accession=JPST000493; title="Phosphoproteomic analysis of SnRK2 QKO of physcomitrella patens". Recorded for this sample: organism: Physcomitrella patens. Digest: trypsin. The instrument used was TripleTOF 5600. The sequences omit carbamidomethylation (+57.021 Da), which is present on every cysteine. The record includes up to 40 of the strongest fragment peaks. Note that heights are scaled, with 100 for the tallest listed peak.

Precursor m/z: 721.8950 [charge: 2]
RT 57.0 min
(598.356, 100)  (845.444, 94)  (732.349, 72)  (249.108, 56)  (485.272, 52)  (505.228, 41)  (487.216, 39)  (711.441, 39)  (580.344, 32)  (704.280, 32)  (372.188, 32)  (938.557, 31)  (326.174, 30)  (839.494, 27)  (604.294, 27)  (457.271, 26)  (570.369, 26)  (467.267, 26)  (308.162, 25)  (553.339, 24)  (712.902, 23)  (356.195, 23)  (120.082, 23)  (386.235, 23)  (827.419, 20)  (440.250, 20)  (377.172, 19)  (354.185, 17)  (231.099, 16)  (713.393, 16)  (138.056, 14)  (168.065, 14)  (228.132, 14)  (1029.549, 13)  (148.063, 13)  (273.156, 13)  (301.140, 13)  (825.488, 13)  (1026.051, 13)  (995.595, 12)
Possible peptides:
1. LSGGVAIIQVGAQTE	0.99
Elemental formula: C62H107N17O22; Calculated monoisotopic mass: 1441.7777 Da; Error: -1.5 ppm; Share of listed intensity explained: 68%; Observed mass: 1441.775 Da; Cleavage: one end was not made by the enzyme; Residues the ladder does not order: L1-V5
Ions assigned:
b7: 598.356
y8: 845.444
y7: 732.349
y2: 249.108
b6: 485.272
y5: 505.228
y5-H2O: 487.216
b8: 711.441
b7-H2O: 580.344
b10: 938.557
b9: 839.494
y6: 604.294
b6-H2O: 467.267
precursor-H2O++: 712.902
int QVGA: 356.195
y8-H2O: 827.419
y3: 377.172
y2-H2O: 231.099
precursor-NH3++: 713.393
y10: 1029.549
y1: 148.063
b11: 995.595